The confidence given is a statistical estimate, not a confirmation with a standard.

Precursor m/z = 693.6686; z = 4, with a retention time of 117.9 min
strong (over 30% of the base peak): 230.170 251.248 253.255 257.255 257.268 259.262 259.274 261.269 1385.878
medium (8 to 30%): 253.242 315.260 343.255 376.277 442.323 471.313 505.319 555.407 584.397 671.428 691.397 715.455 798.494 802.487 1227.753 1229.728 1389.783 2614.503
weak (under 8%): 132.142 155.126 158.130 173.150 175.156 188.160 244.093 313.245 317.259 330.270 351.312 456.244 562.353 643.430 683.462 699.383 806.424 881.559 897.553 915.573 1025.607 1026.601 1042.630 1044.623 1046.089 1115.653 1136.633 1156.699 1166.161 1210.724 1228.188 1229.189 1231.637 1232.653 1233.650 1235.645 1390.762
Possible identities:
#1 (+229.16)-IVLQDVQK(+229.16)PEK(+229.16)DEWK(+229.16) [probable]
Modifications: a TMT 6/10/11-plex tag on the N-terminus, a TMT 6/10/11-plex tag on K8, a TMT 6/10/11-plex tag on K11 and a TMT 6/10/11-plex tag on K15
Mass error: +1.7 ppm
Matched intensity: 22%
Cleavages seen: 12 of 14
Protein's organism: Mytilus galloprovincialis
Precursor neutral mass: 2770.645 Da
Order taken from the database: P9-K11
Marked peaks:
y1	376.28
y2	562.35
y3	691.40
y4	806.42
y7	1389.78
b1	343.26
b2	442.32
b3	555.41
b4	683.46
b5	798.49
b6	897.55
b7	1025.61
a1	315.26
cleaved tag	230.17

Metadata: Taxon: Mytilus galloprovincialis. The proteins had been digested by trypsin. Spectrometer: LTQ Orbitrap Elite.